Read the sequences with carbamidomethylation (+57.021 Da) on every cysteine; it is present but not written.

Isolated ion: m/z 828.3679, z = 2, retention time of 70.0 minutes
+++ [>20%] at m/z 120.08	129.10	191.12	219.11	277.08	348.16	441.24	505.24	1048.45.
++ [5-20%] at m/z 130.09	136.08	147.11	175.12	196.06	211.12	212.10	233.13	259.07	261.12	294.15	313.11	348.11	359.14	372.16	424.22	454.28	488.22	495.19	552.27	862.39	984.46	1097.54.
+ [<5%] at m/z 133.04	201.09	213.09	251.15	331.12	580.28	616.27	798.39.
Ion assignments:
F immonium: 120.08
y1-H2O: 129.10
y1-NH3: 130.09
y1: 147.11
a2: 191.12
int AE: 201.09
int PN: 212.10
b2: 219.11
int M(ox)L-CO: 233.13
int EM(ox)-H2O: 259.07
int M(ox)L: 261.12
int EM(ox): 277.08
y2: 294.15
b3: 348.16
int PNM(ox): 359.14
y4-CH4SO: 441.24
y4-NH3: 488.22
b4: 495.19
y4: 505.24
y5-H2O: 616.27
y7-CH4SO: 798.39
y7: 862.39
y9-CH4SO: 984.46
y9: 1048.45
y10-CH4SO: 1097.54
Ranked matches:
1. FAEM(ox)LGEDLEPNM(ox)K (99%)
PTMs: oxidation on M4 and oxidation on M13; Explained intensity: 82%; Bond coverage: 8 of 13; Observed mass: 1654.721 Da; Order not shown by the fragments: F1-A2, G6-E7, D8-E10, P11-N12

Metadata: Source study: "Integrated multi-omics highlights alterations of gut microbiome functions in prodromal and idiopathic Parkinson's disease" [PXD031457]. The sample was digested using trypsin. Instrument for these spectra: Q Exactive HF.